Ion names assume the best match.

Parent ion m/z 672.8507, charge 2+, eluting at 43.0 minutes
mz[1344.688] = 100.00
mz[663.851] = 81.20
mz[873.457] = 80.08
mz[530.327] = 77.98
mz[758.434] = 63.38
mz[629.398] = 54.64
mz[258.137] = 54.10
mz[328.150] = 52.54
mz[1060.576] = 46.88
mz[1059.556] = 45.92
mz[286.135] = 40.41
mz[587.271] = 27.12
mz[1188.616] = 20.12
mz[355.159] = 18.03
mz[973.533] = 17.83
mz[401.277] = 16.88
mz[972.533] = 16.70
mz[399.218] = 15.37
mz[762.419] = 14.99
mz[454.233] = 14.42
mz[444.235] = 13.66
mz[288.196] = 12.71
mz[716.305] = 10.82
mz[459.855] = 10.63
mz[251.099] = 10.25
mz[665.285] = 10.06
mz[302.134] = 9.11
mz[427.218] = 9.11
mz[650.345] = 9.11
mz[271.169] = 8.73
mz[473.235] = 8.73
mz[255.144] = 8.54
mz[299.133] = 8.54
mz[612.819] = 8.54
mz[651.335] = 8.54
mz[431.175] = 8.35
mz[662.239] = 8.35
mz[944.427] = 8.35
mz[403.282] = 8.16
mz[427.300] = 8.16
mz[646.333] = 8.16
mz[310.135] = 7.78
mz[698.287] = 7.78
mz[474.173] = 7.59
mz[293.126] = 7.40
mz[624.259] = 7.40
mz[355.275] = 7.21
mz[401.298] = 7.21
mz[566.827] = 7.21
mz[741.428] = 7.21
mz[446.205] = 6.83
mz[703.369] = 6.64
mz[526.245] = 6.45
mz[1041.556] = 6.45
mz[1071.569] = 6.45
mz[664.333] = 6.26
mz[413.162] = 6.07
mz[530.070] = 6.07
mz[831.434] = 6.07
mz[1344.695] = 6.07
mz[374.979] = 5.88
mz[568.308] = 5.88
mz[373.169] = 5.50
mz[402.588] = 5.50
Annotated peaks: {"y2+": 288.196, "y3+": 401.277, "y4+": 530.327, "y5+": 629.398, "y6+": 758.434, "y7+": 873.457, "y8+": 972.533, "y9+": 1059.556, "y10+": 1188.616, "b2+": 286.135, "b3+": 373.169, "b5+": 587.271, "b6+": 716.305, "b8+": 944.427, "y2-NH3+": 271.169, "y6-NH3+": 741.428, "y9-H2O+": 1041.556, "b3-H2O+": 355.159, "b4-H2O+": 454.233, "b6-H2O+": 698.287, "prec-H2O++": 663.851, "prec-NH3++": 664.333, "prec+": 1344.695, "internal SVD": 302.134, "internal ESVD": 431.175, "y8+ 13C": 973.533}
Best hit: [+57.0215]-VESVDEVEIIR - likely, 80%

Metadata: Digest: trypsin.